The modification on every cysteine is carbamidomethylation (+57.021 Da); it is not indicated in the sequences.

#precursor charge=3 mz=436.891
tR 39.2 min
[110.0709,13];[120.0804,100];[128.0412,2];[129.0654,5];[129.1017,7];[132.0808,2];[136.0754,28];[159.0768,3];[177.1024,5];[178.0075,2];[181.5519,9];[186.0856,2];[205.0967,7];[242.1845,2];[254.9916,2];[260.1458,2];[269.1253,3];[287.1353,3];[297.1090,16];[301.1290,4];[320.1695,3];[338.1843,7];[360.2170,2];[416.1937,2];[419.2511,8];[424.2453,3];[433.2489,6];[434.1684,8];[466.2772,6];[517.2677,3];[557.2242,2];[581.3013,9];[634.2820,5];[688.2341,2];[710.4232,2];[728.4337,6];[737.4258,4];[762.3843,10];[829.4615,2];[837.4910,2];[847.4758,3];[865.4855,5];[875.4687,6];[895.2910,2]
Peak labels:
- 297.1090: y2
- 434.1684: y3
- 634.2820: y5
- 762.3843: y6
- 875.4687: y7
- 517.2677: y9++
- 581.3013: y11++
- 205.0967: b2
- 416.1937: b5-H2O
- 177.1024: a2
- 129.0654: internal-GA
- 159.0768: internal-GT
- 287.1353: internal-GAGT
- 301.1290: internal-HY
- 338.1843: internal-SLH
- 466.2772: internal-KSLH
- 110.0709: H immonium
- 120.0804: F immonium
- 136.0754: Y immonium
Proposed sequence: FGAGTLKSLHYD (0.99)
Elemental formula: C60H89N15O18
Monoisotopic mass: 1307.6510 Da
Bonds covered: 8 of 11
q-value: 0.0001
From protein: Rab-like protein 3 (RABL3, Q5HYI8)
Protein's organism: Homo sapiens
Precursor neutral mass: 1307.651 Da
Residues whose order the peaks leave open: G4-T5, S8-L9, Y11-D12

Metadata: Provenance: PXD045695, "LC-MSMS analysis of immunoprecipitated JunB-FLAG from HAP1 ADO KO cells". Material from Homo sapiens was analysed. Experimental condition: strain: HAP1; material: cells; genotype: ADO knockout, transfected with JUNB-FLAG plasmid; health: chronic myelogenous leukemia derived cell line; treatment: non-targeting control siRNA; dose: 25 nM siRNA; medium: IMDM; extract: JUNB-FLAG immunoprecipitation (Flag-Trap), Arg-C digest. Instrument used: Orbitrap Eclipse. Fragmentation used: HCD.